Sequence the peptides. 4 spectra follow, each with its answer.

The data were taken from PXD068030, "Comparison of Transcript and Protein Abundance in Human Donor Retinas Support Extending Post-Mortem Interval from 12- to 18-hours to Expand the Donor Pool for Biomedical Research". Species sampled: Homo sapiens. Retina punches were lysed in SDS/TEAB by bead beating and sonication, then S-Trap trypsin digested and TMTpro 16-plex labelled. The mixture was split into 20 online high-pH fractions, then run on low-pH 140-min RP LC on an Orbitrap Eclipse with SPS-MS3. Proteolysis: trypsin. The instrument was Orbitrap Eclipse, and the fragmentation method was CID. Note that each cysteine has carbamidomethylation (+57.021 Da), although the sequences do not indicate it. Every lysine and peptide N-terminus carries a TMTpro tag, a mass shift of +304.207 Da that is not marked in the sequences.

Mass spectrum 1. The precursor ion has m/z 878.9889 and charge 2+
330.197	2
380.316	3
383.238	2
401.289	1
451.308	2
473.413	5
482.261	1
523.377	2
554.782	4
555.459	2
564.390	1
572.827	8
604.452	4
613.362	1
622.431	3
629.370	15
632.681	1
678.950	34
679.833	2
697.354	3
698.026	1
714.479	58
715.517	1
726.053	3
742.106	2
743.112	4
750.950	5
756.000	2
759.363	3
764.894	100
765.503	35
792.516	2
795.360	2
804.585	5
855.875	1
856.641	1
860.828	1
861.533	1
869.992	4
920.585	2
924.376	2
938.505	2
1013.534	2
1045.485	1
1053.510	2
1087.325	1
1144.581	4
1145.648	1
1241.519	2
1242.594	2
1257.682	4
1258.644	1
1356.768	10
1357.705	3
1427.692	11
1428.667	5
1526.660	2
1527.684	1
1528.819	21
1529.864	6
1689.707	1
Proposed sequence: SDFYDIVLVATPL [strong]
Peak labels: 1528.819: b11; 1356.768: b9; 1144.581: b7; 869.992: p-H2O++; 1257.682: b8; 330.197: y3; 383.238: y4-H2O; 1045.485: b6

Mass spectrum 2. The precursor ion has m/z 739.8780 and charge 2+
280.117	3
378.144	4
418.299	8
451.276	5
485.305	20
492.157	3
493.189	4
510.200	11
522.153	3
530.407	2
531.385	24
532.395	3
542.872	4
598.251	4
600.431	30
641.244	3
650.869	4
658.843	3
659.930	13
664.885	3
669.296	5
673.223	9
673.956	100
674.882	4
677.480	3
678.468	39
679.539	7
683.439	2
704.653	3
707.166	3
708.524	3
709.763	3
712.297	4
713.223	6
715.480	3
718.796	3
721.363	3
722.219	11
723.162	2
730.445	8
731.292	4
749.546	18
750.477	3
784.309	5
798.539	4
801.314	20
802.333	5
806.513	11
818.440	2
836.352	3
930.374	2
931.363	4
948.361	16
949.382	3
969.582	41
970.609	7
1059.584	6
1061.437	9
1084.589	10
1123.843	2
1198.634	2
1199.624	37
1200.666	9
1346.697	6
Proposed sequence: LLFAGYDDFN [very strong]
Peak labels: 969.582: b6; 678.468: b3; 1199.624: b8; 531.385: b2; 801.314: y7; 948.361: y8; 510.200: y4; 806.513: b5; 1084.589: b7; 673.223: y5; 1061.437: y9; 418.299: b1; 1346.697: b9; 713.223: y6-NH3; 784.309: y7-NH3; 378.144: y3-NH3; 931.363: y8-NH3; 532.395: b2 13C; 492.157: y4-H2O; 930.374: y8-H2O

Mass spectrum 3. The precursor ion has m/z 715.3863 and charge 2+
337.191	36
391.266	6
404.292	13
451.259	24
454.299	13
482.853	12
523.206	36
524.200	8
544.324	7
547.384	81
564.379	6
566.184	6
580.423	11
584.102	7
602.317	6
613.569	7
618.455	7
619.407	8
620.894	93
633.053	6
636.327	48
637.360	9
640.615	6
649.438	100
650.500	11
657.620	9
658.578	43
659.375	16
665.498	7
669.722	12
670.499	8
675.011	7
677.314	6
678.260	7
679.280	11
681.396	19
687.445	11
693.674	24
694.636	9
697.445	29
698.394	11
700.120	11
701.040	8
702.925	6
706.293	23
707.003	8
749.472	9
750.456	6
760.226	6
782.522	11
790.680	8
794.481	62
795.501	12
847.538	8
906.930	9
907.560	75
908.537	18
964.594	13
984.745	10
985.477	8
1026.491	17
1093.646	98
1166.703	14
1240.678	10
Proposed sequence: VGGYILGEFGN [very strong]
Peak labels: 1093.646: b8; 907.560: b6; 794.481: b5; 636.327: y6; 523.206: y5; 681.396: b4; 1026.491: y10; 404.292: b1; 964.594: b7; 1240.678: b9; 524.200: y5 13C

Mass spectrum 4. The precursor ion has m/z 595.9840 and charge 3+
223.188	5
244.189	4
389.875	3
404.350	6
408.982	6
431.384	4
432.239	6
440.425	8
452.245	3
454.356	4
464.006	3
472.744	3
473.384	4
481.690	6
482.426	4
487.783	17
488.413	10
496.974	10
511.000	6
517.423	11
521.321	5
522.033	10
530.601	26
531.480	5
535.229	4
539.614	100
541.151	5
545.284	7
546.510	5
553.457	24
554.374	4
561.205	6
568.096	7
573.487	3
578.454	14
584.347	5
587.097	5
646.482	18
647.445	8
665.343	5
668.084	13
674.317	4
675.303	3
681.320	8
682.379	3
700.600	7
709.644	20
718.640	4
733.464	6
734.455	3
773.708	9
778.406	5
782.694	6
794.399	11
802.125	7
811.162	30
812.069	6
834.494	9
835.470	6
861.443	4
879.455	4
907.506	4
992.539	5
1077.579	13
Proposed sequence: MNDLTIIQTTQGF [strong]
Peak labels: 794.399: y7; 681.320: y6; 778.406: b4; 992.539: b6; 861.443: b5-H2O; 879.455: b5